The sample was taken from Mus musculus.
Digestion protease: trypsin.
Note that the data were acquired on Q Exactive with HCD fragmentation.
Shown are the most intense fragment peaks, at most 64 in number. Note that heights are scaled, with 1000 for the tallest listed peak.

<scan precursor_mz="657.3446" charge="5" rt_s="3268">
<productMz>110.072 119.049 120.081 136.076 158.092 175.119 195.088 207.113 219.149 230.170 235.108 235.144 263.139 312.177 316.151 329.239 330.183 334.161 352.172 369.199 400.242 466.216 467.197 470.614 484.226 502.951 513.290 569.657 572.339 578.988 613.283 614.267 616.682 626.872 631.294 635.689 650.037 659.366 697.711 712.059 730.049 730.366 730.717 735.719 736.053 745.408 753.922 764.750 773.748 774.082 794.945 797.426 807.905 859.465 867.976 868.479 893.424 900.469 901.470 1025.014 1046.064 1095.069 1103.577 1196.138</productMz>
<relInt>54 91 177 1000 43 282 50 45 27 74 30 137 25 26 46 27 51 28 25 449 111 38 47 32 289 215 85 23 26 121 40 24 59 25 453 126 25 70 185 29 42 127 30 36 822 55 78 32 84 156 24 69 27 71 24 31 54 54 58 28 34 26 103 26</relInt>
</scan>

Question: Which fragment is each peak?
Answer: {"y1+": 175.119, "y2+": 312.177, "y3+": 369.199, "y4+": 484.226, "y5+": 631.294, "y5++": 316.151, "y6+": 730.366, "y7+": 893.424, "b1+": 329.239, "b3+": 572.339, "b5++": 400.242, "b7++": 513.290, "b11++": 753.922, "b11+++": 502.951, "b13++": 867.976, "b13+++": 578.988, "b14+++": 616.682, "b15+++": 635.689, "b16+++": 659.366, "b17++": 1046.064, "b17+++": 697.711, "b18++": 1103.577, "b18+++": 736.053, "b19+++": 773.748, "b20+++": 797.426, "y1-NH3+": 158.092, "y3-NH3+": 352.172, "y4-H2O+": 466.216, "y4-NH3+": 467.197, "y5-NH3+": 614.267, "b11-NH3++": 745.408, "b12-NH3++": 794.945, "b13-NH3++": 859.465, "b18-NH3++": 1095.069, "internal-GH": 195.088, "internal-AY-CO": 207.113, "internal-AY": 235.108, "internal-YV-CO": 235.144, "internal-YV": 263.139, "imm(H)": 110.072, "imm(F)": 120.081, "imm(Y)": 136.076, "tag ion": 230.170, "b19+++ isotope": 774.082, "b13++ isotope": 868.479}

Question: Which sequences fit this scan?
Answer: {"[TMT6plex]-VGWARPELRPDVELGADDLAYVFN[Deamidated]GHR": "99%"}

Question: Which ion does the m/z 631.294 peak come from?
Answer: mz=631.294; ion=y5+; description=the last 5 residues (FNGHR), charge 1+